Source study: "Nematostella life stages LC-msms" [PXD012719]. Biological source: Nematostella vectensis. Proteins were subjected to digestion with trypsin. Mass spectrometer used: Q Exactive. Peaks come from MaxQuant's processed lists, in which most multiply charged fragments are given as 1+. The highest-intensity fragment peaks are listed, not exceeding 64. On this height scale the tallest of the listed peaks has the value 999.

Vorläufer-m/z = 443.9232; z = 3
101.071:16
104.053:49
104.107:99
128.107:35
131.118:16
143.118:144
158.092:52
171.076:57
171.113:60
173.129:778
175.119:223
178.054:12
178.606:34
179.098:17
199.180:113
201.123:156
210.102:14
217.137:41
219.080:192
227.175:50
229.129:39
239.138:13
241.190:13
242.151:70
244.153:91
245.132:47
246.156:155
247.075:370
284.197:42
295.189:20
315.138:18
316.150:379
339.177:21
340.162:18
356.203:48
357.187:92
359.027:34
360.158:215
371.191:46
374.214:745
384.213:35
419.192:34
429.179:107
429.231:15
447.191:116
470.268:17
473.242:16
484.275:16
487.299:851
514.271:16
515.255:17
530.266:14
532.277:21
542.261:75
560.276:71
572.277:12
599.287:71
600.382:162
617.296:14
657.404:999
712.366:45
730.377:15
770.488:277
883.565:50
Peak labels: 175.119 (y1 +R) | 246.156 (y2 +A) | 374.214 (y3 +Q) | 487.299 (y4 +I) | 244.153 (y4++) | 600.382 (y5 +L) | 657.404 (y6 +G) | 770.488 (y7 +L) | 883.565 (y8 +L) | 201.123 (b2 +SI) | 316.150 (b3 +D) | 447.191 (b4 +M) | 560.276 (b5 +L) | 730.377 (b7 +LG) | 158.092 (y1-NH3) | 229.129 (y2-NH3) | 356.203 (y3-H2O) | 357.187 (y3-NH3) | 179.098 (y3-NH3++) | 470.268 (y4-NH3) | 429.179 (b4-H2O) | 542.261 (b5-H2O) | 712.366 (b7-H2O) | 173.129 (a2) | 419.192 (a4) | 532.277 (a5) | 143.118 (int LG-CO) | 171.113 (int LG) | 199.180 (int LL-CO) | 217.137 (int ML-CO) | 219.080 (int DM-CO) | 227.175 (int LL) | 242.151 (int IQ) | 245.132 (int ML) | 247.075 (int DM) | 284.197 (int LLG) | 360.158 (int IDM) | 473.242 (int IDML) | 101.071 (Imm-Q) | 104.053 (Imm-M)
Suggested sequence: SIDMLLGLIQAR [high, 99%]
Modifications: none; Molecular formula: C58H104N16O17S; Calculated monoisotopic mass: 1328.7486 Da; Matched intensity: 91%; Cleavages seen: 10 of 11; Protein: Peroxisomal membrane protein 11A (NEMVEDRAFT_v1g240392, A7RSH0); Protein positions: 67-78; Taxon: Nematostella vectensis; Neutral mass: 1328.748 Da; Order not fixed by the main ion series: S1-I2